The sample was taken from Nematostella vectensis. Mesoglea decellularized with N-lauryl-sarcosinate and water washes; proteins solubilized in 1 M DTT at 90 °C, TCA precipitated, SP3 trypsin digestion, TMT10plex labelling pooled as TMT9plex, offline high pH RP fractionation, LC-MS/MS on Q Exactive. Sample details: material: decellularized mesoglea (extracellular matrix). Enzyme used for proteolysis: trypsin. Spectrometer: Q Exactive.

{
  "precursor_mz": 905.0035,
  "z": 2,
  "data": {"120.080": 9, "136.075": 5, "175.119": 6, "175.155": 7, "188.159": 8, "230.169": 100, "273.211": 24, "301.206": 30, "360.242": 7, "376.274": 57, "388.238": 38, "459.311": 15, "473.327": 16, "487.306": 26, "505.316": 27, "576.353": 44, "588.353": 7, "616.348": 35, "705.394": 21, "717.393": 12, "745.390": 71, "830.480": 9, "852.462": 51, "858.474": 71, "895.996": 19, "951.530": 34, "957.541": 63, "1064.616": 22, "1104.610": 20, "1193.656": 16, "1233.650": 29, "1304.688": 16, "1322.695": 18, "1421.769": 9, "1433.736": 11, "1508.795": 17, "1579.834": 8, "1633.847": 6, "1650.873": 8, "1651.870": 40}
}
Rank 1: [TMT6plex]-ASVEELVFEAEK[TMT6plex]
Est. probability: 99%
PTMs: a TMT 6/10/11-plex tag on the N-terminus and a TMT 6/10/11-plex tag on K12; Error: -2.7 ppm; Bond coverage: 11 of 11; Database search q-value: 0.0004; Protein: Uncharacterized protein (NEMVEDRAFT_v1g248148, A7SYW2); Location: 440-451; Taxon: Nematostella vectensis; Observed mass: 1807.992 Da
Ion assignments: [(120.080, "immonium F"), (230.169, "intact tag"), (273.211, "a1"), (301.206, "b1"), (360.242, "a2"), (376.274, "y1"), (388.238, "b2"), (459.311, "a3"), (487.306, "b3"), (505.316, "y2"), (576.353, "y3"), (588.353, "a4"), (616.348, "b4"), (705.394, "y4"), (717.393, "a5"), (745.390, "b5"), (830.480, "a6"), (852.462, "y5"), (858.474, "b6"), (895.996, "precursor-H2O 2+"), (951.530, "y6"), (957.541, "b7"), (1064.616, "y7"), (1104.610, "b8"), (1193.656, "y8"), (1233.650, "b9"), (1304.688, "b10"), (1322.695, "y9"), (1421.769, "y10"), (1433.736, "b11"), (1508.795, "y11")]